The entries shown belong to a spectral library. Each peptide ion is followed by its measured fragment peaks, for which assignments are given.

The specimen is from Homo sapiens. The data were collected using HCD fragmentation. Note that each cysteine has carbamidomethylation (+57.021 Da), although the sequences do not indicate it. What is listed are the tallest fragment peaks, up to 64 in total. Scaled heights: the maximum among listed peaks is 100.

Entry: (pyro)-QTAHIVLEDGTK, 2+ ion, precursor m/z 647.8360
129.102 / 29 (y1-H2O), 130.086 / 20 (y1-NH3), 147.113 / 31 (y1), 160.079 / 12, 173.128 / 9, 181.109 / 5, 184.108 / 4, 185.165 / 4 (IV-CO internal), 201.124 / 8, 205.101 / 10
212.104 / 6, 213.159 / 9 (IV internal), 215.085 / 19, 223.155 / 12 (HI-CO internal), 230.151 / 7 (y2-H2O), 233.095 / 12, 244.165 / 8, 248.160 / 17 (y2), 251.151 / 5 (HI internal), 287.172 / 7 (y3-H2O)
305.182 / 41 (y3), 314.154 / 7, 322.187 / 4 (AHI internal), 345.143 / 4, 350.218 / 4 (HIV internal), 393.188 / 60 (a4), 403.173 / 5 (b4-H2O), 404.196 / 10, 420.210 / 30 (y4), 421.183 / 100 (b4)
421.207 / 4, 502.212 / 4, 506.273 / 40 (y9^2), 518.237 / 14, 531.239 / 6 (y5-H2O), 533.280 / 5 (y10-NH3^2), 534.267 / 43 (b5), 549.251 / 18 (y5), 605.337 / 5 (a6), 617.304 / 5
632.348 / 4, 633.335 / 34 (b6), 638.825 / 7 (prec-H2O^2), 644.316 / 5, 662.335 / 29 (y6), 715.404 / 4, 743.394 / 9 (y7-H2O), 745.357 / 5, 746.363 / 5, 746.421 / 11 (b7)
761.404 / 49 (y7), 771.402 / 4, 856.468 / 5, 860.393 / 11, 861.383 / 4, 874.487 / 31 (y8), 875.467 / 12 (b8), 961.442 / 9, 962.427 / 9, 990.490 / 10 (b9)
1011.529 / 5, 1047.500 / 5 (b10), 1061.494 / 5, 1082.563 / 4
Chance of being right: 99%

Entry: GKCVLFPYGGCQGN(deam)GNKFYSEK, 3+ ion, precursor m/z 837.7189
120.081 / 18 (imm F), 129.102 / 100 (y1-H2O), 130.086 / 12 (y1-NH3), 133.043 / 16 (imm C(cam)), 136.076 / 14 (imm Y), 141.102 / 8, 147.113 / 20 (y1), 169.097 / 11 (b2-NH3), 186.123 / 48 (b2), 213.159 / 6 (VL internal)
217.133 / 5 (FP-CO internal), 232.111 / 42 (CV-CO internal), 233.130 / 19 (PY-CO internal), 233.163 / 9, 237.134 / 17, 245.129 / 5 (FP internal), 258.144 / 7 (y2-H2O), 260.106 / 67 (CV internal), 261.123 / 7 (PY internal), 276.154 / 9 (y2)
318.144 / 7 (PYG internal), 328.142 / 9 (b3-H2O), 346.154 / 32 (b3), 363.186 / 33 (y3), 373.190 / 48 (CVL internal), 375.161 / 5, 392.191 / 5, 416.197 / 7, 417.229 / 6 (a4), 445.222 / 22 (b4)
486.743 / 9 (y8^2), 520.259 / 9 (CVLF internal), 526.250 / 22 (y4), 530.312 / 8 (a5), 535.196 / 5 (PYGGC internal), 544.254 / 6 (y9^2), 552.226 / 5, 558.306 / 18 (b5), 663.255 / 7 (PYGGCQ internal), 673.319 / 18 (y5)
677.380 / 9 (a6), 705.375 / 25 (b6), 773.832 / 17 (y14^2), 835.302 / 16, 855.363 / 12 (y15^2), 894.887 / 15 (y16-H2O^2), 895.381 / 23 (y16-NH3^2), 903.891 / 94 (y16^2), 968.416 / 5 (y17-H2O^2), 968.914 / 9 (y17-NH3^2)
972.476 / 34 (y8), 977.424 / 38 (y17^2), 982.373 / 6, 996.445 / 6, 1033.969 / 7 (y18^2), 1070.473 / 5 (y9-NH3), 1084.004 / 5, 1087.505 / 11 (y9), 1126.517 / 5 (y10-H2O), 1144.526 / 19 (y10)
1255.560 / 7 (y11-NH3), 1444.596 / 5, 1546.662 / 8 (y14), 1806.771 / 9 (y16)
Chance of being right: 99%